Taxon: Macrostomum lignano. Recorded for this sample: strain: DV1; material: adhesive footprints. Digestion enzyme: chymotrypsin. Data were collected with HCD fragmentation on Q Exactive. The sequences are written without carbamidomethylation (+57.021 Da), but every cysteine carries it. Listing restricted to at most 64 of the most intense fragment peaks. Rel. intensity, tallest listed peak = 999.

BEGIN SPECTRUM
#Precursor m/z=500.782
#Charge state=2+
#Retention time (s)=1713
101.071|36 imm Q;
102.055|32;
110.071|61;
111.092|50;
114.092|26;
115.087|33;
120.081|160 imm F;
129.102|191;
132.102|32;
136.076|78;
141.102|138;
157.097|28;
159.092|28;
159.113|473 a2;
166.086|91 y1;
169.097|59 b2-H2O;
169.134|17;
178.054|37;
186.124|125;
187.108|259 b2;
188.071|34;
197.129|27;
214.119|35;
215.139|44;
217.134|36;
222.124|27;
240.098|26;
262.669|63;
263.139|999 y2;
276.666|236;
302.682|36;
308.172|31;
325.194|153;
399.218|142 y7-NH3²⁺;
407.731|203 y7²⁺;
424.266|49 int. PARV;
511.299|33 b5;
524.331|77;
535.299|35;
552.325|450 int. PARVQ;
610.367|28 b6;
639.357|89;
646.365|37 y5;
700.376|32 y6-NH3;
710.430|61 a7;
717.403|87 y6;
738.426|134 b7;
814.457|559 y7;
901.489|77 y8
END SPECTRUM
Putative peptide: VSPARVQPF
Match confidence: confident, 99%
Intensity explained: 68%
Cleavages seen: 8 of 8
Precursor neutral mass: 999.549 Da
Peptide ends: one end was not made by the enzyme
Order not fixed by the main ion series: none